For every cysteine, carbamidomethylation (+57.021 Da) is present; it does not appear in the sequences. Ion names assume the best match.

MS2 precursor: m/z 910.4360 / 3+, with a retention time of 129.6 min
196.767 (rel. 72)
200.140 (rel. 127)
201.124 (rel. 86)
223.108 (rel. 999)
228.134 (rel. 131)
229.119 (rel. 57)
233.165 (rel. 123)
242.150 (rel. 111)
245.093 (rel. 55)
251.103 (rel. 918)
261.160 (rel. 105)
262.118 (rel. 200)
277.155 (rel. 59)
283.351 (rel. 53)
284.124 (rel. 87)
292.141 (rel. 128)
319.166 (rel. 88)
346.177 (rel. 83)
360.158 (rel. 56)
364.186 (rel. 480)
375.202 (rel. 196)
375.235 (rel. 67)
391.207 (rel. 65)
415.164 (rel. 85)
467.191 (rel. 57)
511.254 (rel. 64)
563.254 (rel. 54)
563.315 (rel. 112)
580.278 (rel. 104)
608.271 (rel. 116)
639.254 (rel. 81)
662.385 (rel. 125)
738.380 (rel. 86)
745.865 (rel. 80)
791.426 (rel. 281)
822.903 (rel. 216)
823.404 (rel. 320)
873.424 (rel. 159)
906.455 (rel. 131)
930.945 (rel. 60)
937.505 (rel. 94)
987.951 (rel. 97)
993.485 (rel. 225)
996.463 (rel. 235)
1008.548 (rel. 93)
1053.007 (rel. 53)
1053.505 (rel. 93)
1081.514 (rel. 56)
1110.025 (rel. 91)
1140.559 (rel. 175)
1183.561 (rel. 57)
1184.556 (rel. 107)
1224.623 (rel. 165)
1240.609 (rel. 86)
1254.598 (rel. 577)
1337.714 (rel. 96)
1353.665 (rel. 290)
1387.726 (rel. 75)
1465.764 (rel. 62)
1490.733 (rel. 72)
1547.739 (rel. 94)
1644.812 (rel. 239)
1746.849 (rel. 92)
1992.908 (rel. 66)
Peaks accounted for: 375.235 is y_3, 563.315 is y_5, 662.385 is y_6, 791.426 is y_7, 906.455 is y_8, 993.485 is y_9, 1140.559 is y_10, 1254.598 is y_11, 1353.665 is y_12, 1490.733 is y_13, 745.865 is y_13 2+, 1547.739 is y_14, 1644.812 is y_15, 822.903 is y_15 2+, 873.424 is y_16 2+, 930.945 is y_17 2+, 996.463 is y_18 2+, 1053.007 is y_19 2+, 1110.025 is y_20 2+, 1183.561 is y_21 2+, 251.103 is b_2, 364.186 is b_3, 511.254 is b_4, 738.380 is b_6, 987.951 is y_18-NH3 2+, 346.177 is b_3-H2O, 608.271 is b_5-NH3, 223.108 is a_2, 200.140 is internal NI-CO, 201.124 is internal VT, 228.134 is internal NI, 229.119 is internal EV, 233.165 is internal LF-CO, 261.160 is internal LF, 262.118 is internal FN, 277.155 is internal YL, 292.141 is internal PGH, 360.158 is internal IMD, 375.202 is internal LFN, 391.207 is internal PGHV, 823.404 is y_15 2+ isotope, 1053.505 is y_19 2+ isotope
Hits:
* SYLFNIMDTPGHVNFSDEVTSSIR - 0.99
PTMs: none
Monoisotopic mass: 2728.2803 Da
Precursor error: +2.2 ppm
Matched intensity: 81%
Backbone bonds with an ion: 19 of 23
Source protein: 116 kDa U5 small nuclear ribonucleoprotein component (eftud2, A0A8C4NSU7)
Residues: 196-219
Taxon: Dicentrarchus labrax

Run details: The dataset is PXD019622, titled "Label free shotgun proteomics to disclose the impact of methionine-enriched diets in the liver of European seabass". Taxon: Dicentrarchus labrax. Experimental condition: material: liver; time: 85 days of feeding. The proteins were cleaved with trypsin. The mass spectrometer used for acquisition was Q Exactive.